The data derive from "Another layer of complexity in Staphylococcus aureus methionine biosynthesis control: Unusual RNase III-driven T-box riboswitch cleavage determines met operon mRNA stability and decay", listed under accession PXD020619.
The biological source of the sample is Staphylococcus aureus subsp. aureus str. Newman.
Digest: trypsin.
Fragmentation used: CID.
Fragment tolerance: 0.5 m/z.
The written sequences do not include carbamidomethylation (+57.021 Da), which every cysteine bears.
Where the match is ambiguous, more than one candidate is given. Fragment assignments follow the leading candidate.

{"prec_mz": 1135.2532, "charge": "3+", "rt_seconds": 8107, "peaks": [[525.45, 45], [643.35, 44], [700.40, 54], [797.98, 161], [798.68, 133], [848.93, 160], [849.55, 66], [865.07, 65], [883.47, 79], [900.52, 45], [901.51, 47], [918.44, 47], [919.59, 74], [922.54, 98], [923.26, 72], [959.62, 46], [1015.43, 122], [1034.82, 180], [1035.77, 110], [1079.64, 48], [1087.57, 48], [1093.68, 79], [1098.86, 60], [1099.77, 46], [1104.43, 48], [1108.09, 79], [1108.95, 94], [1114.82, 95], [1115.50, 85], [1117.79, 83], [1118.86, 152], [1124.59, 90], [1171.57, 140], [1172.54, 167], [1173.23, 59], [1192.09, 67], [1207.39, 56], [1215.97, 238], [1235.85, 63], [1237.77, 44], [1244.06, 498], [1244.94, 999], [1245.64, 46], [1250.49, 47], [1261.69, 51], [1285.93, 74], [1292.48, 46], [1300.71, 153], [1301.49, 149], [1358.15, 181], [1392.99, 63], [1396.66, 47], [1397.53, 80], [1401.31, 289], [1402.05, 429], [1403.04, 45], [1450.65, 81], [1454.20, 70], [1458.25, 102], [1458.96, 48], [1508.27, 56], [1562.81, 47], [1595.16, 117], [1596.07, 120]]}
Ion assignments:
  525.45 y5
  1034.82 y10
  1285.93 y12 +NH
  1595.16 y15 +PVI
  797.98 y15^2
  848.93 y16^2 +T
  1015.43 y18^2 +WF
  1244.06 y24^2
  1508.27 y29^2
  918.44 b9
  900.52 b9-H2O
  901.51 b9-NH3
  1171.57 y22^2 or y11
  1035.77 y10 M+1
  1596.07 y15 M+1
Call: GATCTISNIGSAGGQWFTPVINHPEVAILGIGR[+10.0083] (0.90)
Modified residues: a heavy SILAC label on R33
Elemental formula: C144[13C]6H237N39[15N]4O45S
Theoretical neutral mass: 3402.7382 Da
Backbone bonds with an ion: 8 of 32
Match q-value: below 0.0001
Residues whose order the peaks leave open: G1-C4, T5-I9, G10-Q15, W16-F17, P19-I21, N22-H23, P24-I28, L29-R33